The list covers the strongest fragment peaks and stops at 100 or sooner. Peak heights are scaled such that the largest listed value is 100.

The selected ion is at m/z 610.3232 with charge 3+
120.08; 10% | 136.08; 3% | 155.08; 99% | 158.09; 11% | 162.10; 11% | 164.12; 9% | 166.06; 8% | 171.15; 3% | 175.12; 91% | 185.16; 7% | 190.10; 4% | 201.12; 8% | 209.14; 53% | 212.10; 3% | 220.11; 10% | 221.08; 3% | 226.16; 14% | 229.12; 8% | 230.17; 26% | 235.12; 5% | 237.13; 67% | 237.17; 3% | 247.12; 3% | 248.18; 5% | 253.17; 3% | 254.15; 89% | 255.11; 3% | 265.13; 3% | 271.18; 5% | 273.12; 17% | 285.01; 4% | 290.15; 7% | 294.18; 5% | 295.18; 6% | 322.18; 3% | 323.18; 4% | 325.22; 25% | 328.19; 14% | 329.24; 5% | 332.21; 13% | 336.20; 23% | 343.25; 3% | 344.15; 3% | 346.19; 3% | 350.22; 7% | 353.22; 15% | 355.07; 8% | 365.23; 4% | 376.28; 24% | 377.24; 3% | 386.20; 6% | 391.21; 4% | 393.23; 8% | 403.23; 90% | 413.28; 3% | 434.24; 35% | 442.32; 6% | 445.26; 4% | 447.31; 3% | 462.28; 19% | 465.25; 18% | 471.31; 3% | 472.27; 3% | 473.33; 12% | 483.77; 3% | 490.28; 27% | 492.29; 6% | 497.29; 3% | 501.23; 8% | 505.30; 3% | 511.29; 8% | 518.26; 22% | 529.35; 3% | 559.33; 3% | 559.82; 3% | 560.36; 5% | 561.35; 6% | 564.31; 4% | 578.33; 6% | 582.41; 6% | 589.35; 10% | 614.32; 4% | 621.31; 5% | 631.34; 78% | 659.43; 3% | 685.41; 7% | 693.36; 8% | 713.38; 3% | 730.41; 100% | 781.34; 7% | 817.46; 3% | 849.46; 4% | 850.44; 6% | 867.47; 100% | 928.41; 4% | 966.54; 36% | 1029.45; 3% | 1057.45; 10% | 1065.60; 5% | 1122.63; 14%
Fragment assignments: 376.28 [y1 +K[+229.1629]]; 473.33 [y2 +P]; 237.17 [y2++]; 560.36 [y3 +S]; 659.43 [y4 +V]; 377.24 [b1 +[+229.1629]-F]; 621.31 [b3 +ED]; 781.34 [b4 +C[+57.0215]]; 928.41 [b5 +F]; 1057.45 [b6 +E]; 1029.45 [a6]; 120.08 [Imm-F]; 230.17 [cleaved tag]
Proposed sequence: [+229.1629]-FEDC[+57.0215]FEIVSPK[+229.1629] (strong)
Modifications: a TMT 6/10/11-plex tag on the N-terminus, carbamidomethylation on C4 and a TMT 6/10/11-plex tag on K11; Monoisotopic mass: 1827.9483 Da; Precursor error: -0.3 ppm; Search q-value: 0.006; Source protein: Guanylate cyclase soluble subunit alpha-2 (Gucy1a2, Q9WVI4); Position in protein: 358-368; Species: Rattus norvegicus; Neutral mass: 1827.948 Da

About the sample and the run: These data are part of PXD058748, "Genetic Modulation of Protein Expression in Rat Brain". In terms of species, the sample is from Rattus norvegicus. Digestion was done with trypsin. Instrument = Orbitrap Fusion; fragmentation = HCD.